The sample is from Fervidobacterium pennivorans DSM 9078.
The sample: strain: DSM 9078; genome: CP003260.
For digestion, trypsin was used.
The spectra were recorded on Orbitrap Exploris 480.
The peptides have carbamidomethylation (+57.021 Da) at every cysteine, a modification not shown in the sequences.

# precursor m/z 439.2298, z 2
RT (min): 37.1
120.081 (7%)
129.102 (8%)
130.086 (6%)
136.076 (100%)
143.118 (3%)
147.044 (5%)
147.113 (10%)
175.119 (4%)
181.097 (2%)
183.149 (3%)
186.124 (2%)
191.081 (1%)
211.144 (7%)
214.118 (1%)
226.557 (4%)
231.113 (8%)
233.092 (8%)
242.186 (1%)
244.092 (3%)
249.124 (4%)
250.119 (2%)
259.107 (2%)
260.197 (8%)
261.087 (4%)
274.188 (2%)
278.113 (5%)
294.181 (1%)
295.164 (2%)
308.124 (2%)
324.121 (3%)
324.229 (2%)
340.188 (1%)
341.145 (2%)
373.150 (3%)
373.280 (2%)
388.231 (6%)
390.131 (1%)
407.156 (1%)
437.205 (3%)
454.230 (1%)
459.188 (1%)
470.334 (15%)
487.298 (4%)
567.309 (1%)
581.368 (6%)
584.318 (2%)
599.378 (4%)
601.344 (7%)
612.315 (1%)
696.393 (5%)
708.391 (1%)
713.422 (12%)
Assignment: EFNVNVR
How sure: probable
Modifications: none
Chemical formula: C38H60N12O12
Precursor error: -0.4 ppm
Intensity explained: 13%
Backbone bonds with an ion: 5 of 6
Protein match: Elongation factor G (fusA, H9UDA0)
Residues: 470-476
Taxon: Fervidobacterium pennivorans
Marked peaks: 120.08 = F immonium, 175.12 = y1, 249.12 = a2, 259.11 = b2-H2O, 274.19 = y2, 373.15 = b3-H2O, 388.23 = y3, 487.30 = y4, 584.32 = y5-NH3, 601.34 = y5
Likely also present: YNEPLLK, charge 2, m/z 438.74; its peaks: 147.11 = y1, 260.20 = y2, 278.11 = b2, 373.28 = y3, 407.16 = b3, 470.33 = y4, 599.38 = y5, 713.42 = y6